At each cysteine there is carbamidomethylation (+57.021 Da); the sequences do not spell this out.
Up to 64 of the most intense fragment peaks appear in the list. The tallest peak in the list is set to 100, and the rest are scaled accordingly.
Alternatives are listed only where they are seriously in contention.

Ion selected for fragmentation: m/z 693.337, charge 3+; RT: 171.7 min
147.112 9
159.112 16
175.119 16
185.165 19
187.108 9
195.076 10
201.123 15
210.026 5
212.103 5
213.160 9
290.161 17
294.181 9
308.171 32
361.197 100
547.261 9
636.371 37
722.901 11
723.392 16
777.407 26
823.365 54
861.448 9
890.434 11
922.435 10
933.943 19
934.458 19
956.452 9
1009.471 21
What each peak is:
361.197,y(2)
823.365,y(6)
1009.471,y(8)
933.943,y(16)(2+)
159.112,int(SV-CO)
175.119,y(1)
201.123,int(SI)
890.434,y(15)(2+)
922.435,y(7)
195.076,b(2)-NH3
547.261,y(4)
187.108,int(SV)
212.103,b(2)
Best hit: NPSIDRTDGISVEFADWR 99%
Calculated monoisotopic mass: 2076.9865 Da
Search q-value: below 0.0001
From protein: phosphomannomutase (cpsG, Q88LZ9)
Organism: Pseudomonas putida
Observed mass: 2076.989 Da
Order taken from the database: N1-P2, I4-I10, E13-F14, A15-D16

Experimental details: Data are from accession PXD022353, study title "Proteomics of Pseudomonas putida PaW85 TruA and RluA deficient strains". Taxon: Pseudomonas putida KT2440. Sample conditions: strain: PaW85 (KT2440 isogenic); material: whole cells; genotype: rluA deletion; medium: M9 glucose + casamino acids; time: mid-log phase. The protein sample was treated with trypsin for digestion. Spectrometer: LTQ Orbitrap XL.